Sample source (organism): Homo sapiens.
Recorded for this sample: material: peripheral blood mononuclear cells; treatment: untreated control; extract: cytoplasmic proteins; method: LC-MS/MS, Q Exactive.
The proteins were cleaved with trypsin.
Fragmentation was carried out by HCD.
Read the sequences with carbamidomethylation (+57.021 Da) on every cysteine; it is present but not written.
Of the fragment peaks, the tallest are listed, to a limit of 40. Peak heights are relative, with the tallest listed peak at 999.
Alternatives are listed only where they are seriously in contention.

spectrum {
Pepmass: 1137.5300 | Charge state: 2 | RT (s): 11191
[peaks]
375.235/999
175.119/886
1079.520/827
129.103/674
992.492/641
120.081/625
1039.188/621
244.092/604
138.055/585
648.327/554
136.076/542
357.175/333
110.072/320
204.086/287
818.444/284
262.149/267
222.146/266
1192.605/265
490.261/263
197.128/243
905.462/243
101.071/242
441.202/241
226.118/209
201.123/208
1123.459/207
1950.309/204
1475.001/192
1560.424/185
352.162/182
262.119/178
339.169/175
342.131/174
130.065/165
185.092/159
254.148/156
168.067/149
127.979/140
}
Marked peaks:
y_1 175.12
y_2 262.15
y_3 375.24
y_4 490.26
y_6 648.33
y_8 818.44
y_9 905.46
y_10 992.49
y_11 1079.52
y_12 1192.61
b_2 244.09
b_3 357.18
b_3-H2O 339.17
b_4-NH3 441.20
a_1 101.07
LS internal 201.12
FN internal 262.12
immonium F 120.08
Interpretation: QDLTSFNM[+15.9949]ELSSSGISADLSR (high, 99%)
PTMs: oxidation on M8
Molecular formula: C93H152N26O38S
Precursor mass error: -1.2 ppm
Source protein: Integrin alpha-L (ITGAL, P20701)
Protein's organism: Homo sapiens
Order taken from the database: Q1-D2, T4-E9, G14-I15, S16-A17